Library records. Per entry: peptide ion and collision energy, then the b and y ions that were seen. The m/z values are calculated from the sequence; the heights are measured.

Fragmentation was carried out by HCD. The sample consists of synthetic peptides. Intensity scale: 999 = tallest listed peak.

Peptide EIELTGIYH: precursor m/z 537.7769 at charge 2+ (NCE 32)
156.0768:999 [y1] | 243.1339:270 [b2] | 295.6503:60 [y5++] | 319.1401:889 [y2] | 372.1765:100 [b3] | 432.2242:80 [y3] | 485.2606:10 [b4] | 489.2456:509 [y4]
590.2933:669 [y5] | 703.3774:300 [y6] | 832.4199:290 [y7]

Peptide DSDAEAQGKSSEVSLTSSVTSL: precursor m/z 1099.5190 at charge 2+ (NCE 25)
219.1339:159 [y2] | 318.0932:114 [b3] | 320.1816:556 [y3] | 389.1303:136 [b4] | 419.2500:102 [y4] | 506.2820:136 [y5] | 518.1729:363 [b5] | 589.2100:227 [b6]
593.3141:182 [y6] | 652.7837:114 [b13++] | 694.3618:363 [y7] | 696.2997:216 [b14++] | 717.2686:340 [b7] | 752.8417:170 [b15++] | 803.3655:999 [b16++] | 807.4458:125 [y8]
894.4778:261 [y9] | 939.9318:420 [b19++] | 990.4556:647 [b20++] | 993.5463:114 [y10] | 1205.4917:170 [b12] | 1304.5601:522 [b13] | 1504.6761:148 [b15]

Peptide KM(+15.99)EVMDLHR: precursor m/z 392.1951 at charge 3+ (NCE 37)
156.5926:310 [y2++] | 175.1190:999 [y1] | 213.1346:120 [y3++] | 270.6481:20 [y4++] | 276.1376:90 [b2] | 312.1779:809 [y2] | 336.1683:30 [y5++] | 405.1802:80 [b3]
425.2619:699 [y3] | 504.2487:150 [b4] | 540.2889:579 [y4] | 671.3293:290 [y5] | 750.3161:10 [b6] | 770.3978:90 [y6] | 899.4404:10 [y7]

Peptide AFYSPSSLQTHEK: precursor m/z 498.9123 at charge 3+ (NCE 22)
219.1128:210 [b2] | 382.1761:20 [b3] | 469.2082:20 [b4] | 513.7643:569 [y9++] | 514.2620:260 [y4] | 557.2804:330 [y10++] | 638.8120:999 [y11++] | 642.3206:20 [y5]
712.3463:60 [y12++] | 842.4366:10 [y7] | 929.4687:10 [y8] | 1026.5215:40 [y9]

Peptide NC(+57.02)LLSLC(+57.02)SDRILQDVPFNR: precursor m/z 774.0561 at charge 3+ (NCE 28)
175.1190:45 [y1] | 275.0808:500 [b2] | 388.1649:454 [b3] | 501.2490:91 [b4] | 533.2831:182 [y4] | 629.3568:45 [y10++] | 632.3515:227 [y5] | 730.3862:91 [y12++]
747.3784:45 [y6] | 810.4016:318 [y13++] | 866.9436:272 [y14++] | 875.4370:91 [y7] | 910.4596:999 [y15++] | 967.0016:908 [y16++] | 1023.5437:590 [y17++]

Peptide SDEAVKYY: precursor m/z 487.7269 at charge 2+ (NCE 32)
182.0812:400 [y1] | 203.0663:999 [b2] | 322.1761:20 [y5++] | 332.1089:320 [b3] | 345.1445:310 [y2] | 403.1460:270 [b4] | 473.2395:699 [y3] | 502.2144:60 [b5]
572.3079:230 [y4] | 643.3450:230 [y5] | 772.3876:130 [y6] | 793.3727:110 [b7] | 887.4146:30 [y7]

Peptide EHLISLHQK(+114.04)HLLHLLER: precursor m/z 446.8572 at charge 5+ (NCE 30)
175.1190:280 [y1] | 209.1264:20 [y3++] | 265.6685:110 [y4++] | 267.1088:340 [b2] | 304.1616:519 [y2] | 320.1750:20 [b8+++] | 334.1979:380 [y5++] | 344.2101:40 [y8+++]
380.1928:200 [b3] | 390.7400:110 [y6++] | 415.7296:30 [b7++] | 417.2456:999 [y3] | 479.7589:80 [b8++] | 493.2769:70 [b4] | 513.2952:549 [y11+++] | 515.8115:100 [y8++]
530.3297:490 [y4] | 550.9899:100 [y12+++] | 567.6497:40 [b13+++] | 580.0005:589 [y13+++] | 617.6953:210 [y14+++] | 636.8804:40 [y9++] | 667.3886:300 [y5] | 693.3930:30 [b6]
700.9097:60 [y10++] | 769.4391:120 [y11++] | 780.4727:130 [y6] | 893.5567:40 [y7] | 958.5105:30 [b8]